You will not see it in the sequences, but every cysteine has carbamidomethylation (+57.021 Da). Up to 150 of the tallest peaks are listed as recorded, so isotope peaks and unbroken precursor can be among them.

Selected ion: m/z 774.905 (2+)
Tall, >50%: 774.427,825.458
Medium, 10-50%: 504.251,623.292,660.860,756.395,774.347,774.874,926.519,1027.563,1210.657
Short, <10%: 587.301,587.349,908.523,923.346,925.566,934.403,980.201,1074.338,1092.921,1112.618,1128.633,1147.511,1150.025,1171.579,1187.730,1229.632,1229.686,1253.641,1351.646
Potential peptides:
1. FTATTTTPASPALNR (probable)
Calculated monoisotopic mass: 1547.7944 Da
Cleavages seen: 4 of 14
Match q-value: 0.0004
Order not shown by the fragments: F1-A3, P8-R15
Peaks accounted for:
| m/z | ion |
|---|---|
| 825.458 | y8 |
| 926.519 | y9 |
| 1027.563 | y10 |
| 1229.632 | y12 |
| 623.292 | b6 |
| 504.251 | b5-H2O |

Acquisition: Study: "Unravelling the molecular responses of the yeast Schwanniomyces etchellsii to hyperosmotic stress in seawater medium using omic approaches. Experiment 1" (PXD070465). Experimental condition: organism: Schwanniomyces etchellsii; strain: CECT 11406; material: yeast cells. Peptides were generated by digestion with trypsin. These spectra were measured on TripleTOF 6600+.